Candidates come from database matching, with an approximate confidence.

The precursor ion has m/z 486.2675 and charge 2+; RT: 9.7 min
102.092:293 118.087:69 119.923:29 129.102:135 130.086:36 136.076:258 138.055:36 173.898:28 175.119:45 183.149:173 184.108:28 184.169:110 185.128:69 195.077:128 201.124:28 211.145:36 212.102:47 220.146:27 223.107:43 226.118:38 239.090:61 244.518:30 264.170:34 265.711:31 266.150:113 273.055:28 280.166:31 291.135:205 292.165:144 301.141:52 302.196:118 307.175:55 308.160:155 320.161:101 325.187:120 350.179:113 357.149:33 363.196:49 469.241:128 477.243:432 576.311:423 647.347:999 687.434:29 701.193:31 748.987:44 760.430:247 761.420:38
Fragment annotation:
175.12  y1
183.15  int. PI-CO
184.11  a2
185.13  int. IA
195.08  b2-NH3
211.15  int. PI
212.10  b2
307.18  b3-H2O
308.16  b3-NH3
325.19  b3
363.20  y3
477.24  y4
576.31  y5
647.35  y6
760.43  y7
Likeliest peptide: NPIAVNSTR (very strong, 99%)
Modifications: none; Elemental formula: C40H70N14O14; Error: +0.9 ppm; Explained intensity: 55%; Bonds covered: 6 of 8

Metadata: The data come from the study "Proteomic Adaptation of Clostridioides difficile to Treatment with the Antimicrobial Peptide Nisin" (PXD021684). Organism(s): Clostridioides difficile 630. The digesting enzyme was trypsin. The technique used to fragment the peptides was HCD.